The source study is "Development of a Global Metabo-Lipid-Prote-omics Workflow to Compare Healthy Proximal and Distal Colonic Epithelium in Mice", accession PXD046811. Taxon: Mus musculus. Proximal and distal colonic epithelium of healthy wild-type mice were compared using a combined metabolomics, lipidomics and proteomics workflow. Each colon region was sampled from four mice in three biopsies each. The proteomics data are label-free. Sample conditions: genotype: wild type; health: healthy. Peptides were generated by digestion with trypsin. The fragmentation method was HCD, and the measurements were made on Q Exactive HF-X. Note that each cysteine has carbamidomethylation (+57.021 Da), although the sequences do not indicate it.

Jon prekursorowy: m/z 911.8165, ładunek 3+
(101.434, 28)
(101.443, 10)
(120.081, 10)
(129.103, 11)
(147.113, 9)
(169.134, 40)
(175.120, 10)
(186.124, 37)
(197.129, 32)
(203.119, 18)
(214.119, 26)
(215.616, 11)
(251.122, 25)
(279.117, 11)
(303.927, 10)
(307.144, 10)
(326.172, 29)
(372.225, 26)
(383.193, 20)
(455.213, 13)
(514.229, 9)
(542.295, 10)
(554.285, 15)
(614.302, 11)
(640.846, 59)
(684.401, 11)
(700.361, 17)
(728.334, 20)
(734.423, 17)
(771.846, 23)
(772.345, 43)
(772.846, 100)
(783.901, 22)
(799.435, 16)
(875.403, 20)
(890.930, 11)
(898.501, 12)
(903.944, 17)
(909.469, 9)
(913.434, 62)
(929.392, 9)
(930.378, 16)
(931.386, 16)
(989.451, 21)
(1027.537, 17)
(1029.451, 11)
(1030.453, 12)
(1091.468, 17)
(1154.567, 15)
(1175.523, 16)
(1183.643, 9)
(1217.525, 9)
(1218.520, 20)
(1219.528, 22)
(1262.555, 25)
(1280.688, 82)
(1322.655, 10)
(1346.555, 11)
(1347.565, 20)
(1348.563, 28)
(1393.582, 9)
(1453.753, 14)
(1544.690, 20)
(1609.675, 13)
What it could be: {"GAKGEVSAPDLEVSLPGVEVDIQAPGAK": "90%"}
Modified residues: none
Precursor mass error: +1.6 ppm
Backbone bonds with an ion: 11 of 27
Protein match: AHNAK nucleoprotein 2 (Ahnak2, A0A7N9VR94)
Residues the ladder does not order: G1-V6, S7-A8, P9-E12, V13-L15, G17-V18, I22-A24, P25-A27
What each peak is:
(101.434, 28) ?
(101.443, 10) ?
(120.081, 10) b3-H2O^2
(129.103, 11) y1-H2O
(147.113, 9) y1
(169.134, 40) ?
(175.120, 10) ?
(186.124, 37) ?
(197.129, 32) ?
(203.119, 18) ?
(214.119, 26) ?
(215.616, 11) ?
(251.122, 25) ?
(279.117, 11) ?
(303.927, 10) ?
(307.144, 10) ?
(326.172, 29) int. PDL
(372.225, 26) y4
(383.193, 20) int. PGVE
(455.213, 13) int. PDLE
(514.229, 9) ?
(542.295, 10) b6
(554.285, 15) int. PDLEV
(614.302, 11) ?
(640.846, 59) y13^2
(684.401, 11) y7
(700.361, 17) b8
(728.334, 20) ?
(734.423, 17) ?
(771.846, 23) ?
(772.345, 43) ?
(772.846, 100) ?
(783.901, 22) ?
(799.435, 16) y8
(875.403, 20) ?
(890.930, 11) ?
(898.501, 12) y9
(903.944, 17) ?
(909.469, 9) b19-H2O^2
(913.434, 62) ?
(929.392, 9) ?
(930.378, 16) ?
(931.386, 16) ?
(989.451, 21) ?
(1027.537, 17) y10
(1029.451, 11) ?
(1030.453, 12) ?
(1091.468, 17) ?
(1154.567, 15) b12
(1175.523, 16) ?
(1183.643, 9) y12
(1217.525, 9) ?
(1218.520, 20) ?
(1219.528, 22) ?
(1262.555, 25) ?
(1280.688, 82) y13
(1322.655, 10) b14-H2O
(1346.555, 11) ?
(1347.565, 20) ?
(1348.563, 28) ?
(1393.582, 9) ?
(1453.753, 14) b15
(1544.690, 20) ?
(1609.675, 13) ?